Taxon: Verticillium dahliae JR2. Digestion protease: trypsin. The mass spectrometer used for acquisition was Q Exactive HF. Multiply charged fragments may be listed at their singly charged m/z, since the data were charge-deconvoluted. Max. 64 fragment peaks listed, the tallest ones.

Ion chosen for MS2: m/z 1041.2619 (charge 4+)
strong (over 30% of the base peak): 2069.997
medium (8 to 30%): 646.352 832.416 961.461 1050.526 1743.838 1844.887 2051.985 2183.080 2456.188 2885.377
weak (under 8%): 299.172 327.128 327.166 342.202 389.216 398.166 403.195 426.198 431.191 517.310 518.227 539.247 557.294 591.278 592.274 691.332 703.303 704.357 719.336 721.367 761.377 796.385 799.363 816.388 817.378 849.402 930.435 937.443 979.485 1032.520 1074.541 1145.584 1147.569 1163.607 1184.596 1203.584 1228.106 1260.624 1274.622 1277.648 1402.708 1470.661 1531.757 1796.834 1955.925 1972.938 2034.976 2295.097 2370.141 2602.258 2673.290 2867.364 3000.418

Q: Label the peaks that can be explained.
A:
2070.00: y18
1743.84: y15
2885.38: y26
2183.08: y19
832.42: b7
1844.89: y16
2051.99: y18-18
961.46: y8
646.35: y5
1050.53: b9
1277.65: b11
2602.26: y23
1531.76: y13
1274.62: y11
327.17: internal-PQT
2673.29: y24
979.49: b8
1163.61: b10
1074.54: y9
1203.58: y10
1260.62: b11-17
1228.11: y22^2
704.36: b6
557.29: b5
1184.60: y21^2
539.25: internal-PQTPD
1032.52: b9-18
761.38: y6
1402.71: y12
389.22: y3
431.19: internal-PDAF
398.17: internal-NPDA
517.31: y4
342.20: b3
1147.57: y20-17^2
2867.36: y26-18
1972.94: y17
1955.93: y17-17
518.23: internal-PDAFS
327.13: internal-NPD
1145.58: b10-18
299.17: internal-ALN

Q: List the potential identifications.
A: IDLSQFQFALNPDAFSGQLPQTPDEKAELEADEKDVR
ID confidence: firm, 99%

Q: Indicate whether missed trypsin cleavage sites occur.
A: 2, namely after K26 and K34.